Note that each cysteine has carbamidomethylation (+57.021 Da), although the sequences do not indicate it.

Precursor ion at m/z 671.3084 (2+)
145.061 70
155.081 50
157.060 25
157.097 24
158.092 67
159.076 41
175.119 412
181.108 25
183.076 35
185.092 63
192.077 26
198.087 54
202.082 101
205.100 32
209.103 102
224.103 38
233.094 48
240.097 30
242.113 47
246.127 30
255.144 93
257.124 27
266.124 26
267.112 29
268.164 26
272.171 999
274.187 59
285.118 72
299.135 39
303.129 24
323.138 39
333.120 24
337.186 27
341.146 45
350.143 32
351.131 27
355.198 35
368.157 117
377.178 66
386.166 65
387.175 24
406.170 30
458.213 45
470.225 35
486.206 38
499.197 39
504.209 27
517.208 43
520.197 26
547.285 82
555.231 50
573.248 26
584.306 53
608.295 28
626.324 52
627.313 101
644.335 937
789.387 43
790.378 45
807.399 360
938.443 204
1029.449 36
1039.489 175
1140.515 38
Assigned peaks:
m/z 175.119: y1 +R
m/z 377.178: y3 +SD
m/z 547.285: y5 +GL
m/z 644.335: y6 +P
m/z 807.399: y7 +Y
m/z 938.443: y8 +M
m/z 1039.489: y9 +T
m/z 145.061: b2 +SG
m/z 202.082: b3 +G
m/z 303.129: b4 +T
m/z 158.092: y1-NH3
m/z 626.324: y6-H2O
m/z 627.313: y6-NH3
m/z 789.387: y7-H2O
m/z 790.378: y7-NH3
m/z 285.118: b4-H2O
m/z 386.166: b5-H2O
m/z 517.208: b6-H2O
m/z 155.081: int. PG
m/z 159.076: int. GT
m/z 205.100: int. TM-CO
m/z 233.094: int. TM
m/z 268.164: int. PGL
m/z 355.198: int. PGLS
m/z 470.225: int. PGLSD
What it could be:
  SGGTTMYPGLSDR - 99%
Chemical formula: C55H88N16O21S
Calculated mass: 1340.6031 Da
Precursor mass error: -0.6 ppm
Matched intensity: 56%
Bonds covered: 9 of 12
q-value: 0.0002
Cleavage: one end was not made by the enzyme
Order not shown by the fragments: S1-G2, G9-L10, S11-D12

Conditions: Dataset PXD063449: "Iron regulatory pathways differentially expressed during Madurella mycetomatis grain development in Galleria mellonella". Sample source (organism): Madurella mycetomatis. Sample details: strain: MM55; material: mycelia; treatment: iron limitation; time: 7 days; medium: iron-deplete yeast nitrogen base with glucose and glutamine, pH 6.5; extract: SDS lysate, FASP tryptic digest. Peptides were produced with trypsin as the protease. Fragmentation by HCD; spectra measured on Q Exactive.